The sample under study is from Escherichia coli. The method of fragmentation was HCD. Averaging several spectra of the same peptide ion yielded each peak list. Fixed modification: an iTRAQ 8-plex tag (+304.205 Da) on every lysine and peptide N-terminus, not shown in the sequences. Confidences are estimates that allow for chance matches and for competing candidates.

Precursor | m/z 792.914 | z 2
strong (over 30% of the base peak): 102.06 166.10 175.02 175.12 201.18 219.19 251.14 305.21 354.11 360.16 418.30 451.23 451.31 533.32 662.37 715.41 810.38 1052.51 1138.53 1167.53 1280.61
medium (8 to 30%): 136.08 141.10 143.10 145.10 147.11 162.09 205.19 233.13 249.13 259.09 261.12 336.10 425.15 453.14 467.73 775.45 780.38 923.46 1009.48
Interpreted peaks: {"102.06": "imm E", "175.12": "y1+", "305.21": "whole tag", "360.16": "internal PFD", "418.30": "b1+", "451.23": "y3+", "533.32": "b2+", "662.37": "b3+", "775.45": "b4+", "810.38": "y6+", "923.46": "y7+", "1052.51": "y8+", "1167.53": "y9+"}
Proposed peptide: IDEIPFDFER, almost certain
Calculated monoisotopic mass: 1583.8138 Da | Protein match: Magnesium-transporting ATPase, P-type 1 (mgtA, P0ABB8) | Position in protein: 440-449 | Protein's organism: Escherichia coli | Residues whose order the peaks leave open: P5-D7, F8-E9